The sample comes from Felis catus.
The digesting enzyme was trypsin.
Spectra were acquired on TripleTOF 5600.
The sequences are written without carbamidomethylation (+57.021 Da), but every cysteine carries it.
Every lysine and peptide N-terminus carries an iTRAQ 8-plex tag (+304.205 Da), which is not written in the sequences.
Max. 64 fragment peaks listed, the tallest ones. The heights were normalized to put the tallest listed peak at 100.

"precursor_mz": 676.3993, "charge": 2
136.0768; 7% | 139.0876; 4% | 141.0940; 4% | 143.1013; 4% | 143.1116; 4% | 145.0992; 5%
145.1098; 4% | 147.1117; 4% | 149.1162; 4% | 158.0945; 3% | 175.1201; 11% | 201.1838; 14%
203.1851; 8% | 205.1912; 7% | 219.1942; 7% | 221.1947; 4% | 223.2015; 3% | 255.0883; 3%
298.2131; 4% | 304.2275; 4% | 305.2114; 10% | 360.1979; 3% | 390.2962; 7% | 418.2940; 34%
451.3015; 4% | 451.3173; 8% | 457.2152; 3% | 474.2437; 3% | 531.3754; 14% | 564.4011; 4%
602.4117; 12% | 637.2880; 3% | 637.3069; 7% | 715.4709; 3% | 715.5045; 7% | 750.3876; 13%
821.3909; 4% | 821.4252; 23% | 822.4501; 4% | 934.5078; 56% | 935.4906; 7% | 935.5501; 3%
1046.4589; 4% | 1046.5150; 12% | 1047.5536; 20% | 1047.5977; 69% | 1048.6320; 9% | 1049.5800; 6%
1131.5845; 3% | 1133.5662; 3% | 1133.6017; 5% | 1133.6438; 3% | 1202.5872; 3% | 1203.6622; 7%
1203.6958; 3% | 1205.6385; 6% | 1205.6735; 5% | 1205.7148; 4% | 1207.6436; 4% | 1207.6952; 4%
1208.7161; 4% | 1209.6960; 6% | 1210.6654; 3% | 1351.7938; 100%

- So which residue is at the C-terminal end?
  It is arginine (R).

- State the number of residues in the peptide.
  Residues: 9.

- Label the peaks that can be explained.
  175.1201 y1 | 360.1979 y3 | 474.2437 y4 | 637.3069 y5 | 750.3876 y6 | 821.4252 y7 | 934.5078 y8 | 418.2940 b1 | 531.3754 b2 | 602.4117 b3 | 715.5045 b4 | 158.0945 y1-NH3 | 457.2152 y4-NH3 | 390.2962 a1 | 1351.7938 precursor | 298.2131 internal LAL | 136.0768 immonium Y | 305.2114 whole tag

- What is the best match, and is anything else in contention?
  LLALYNQGR
Confidence in the match: 99%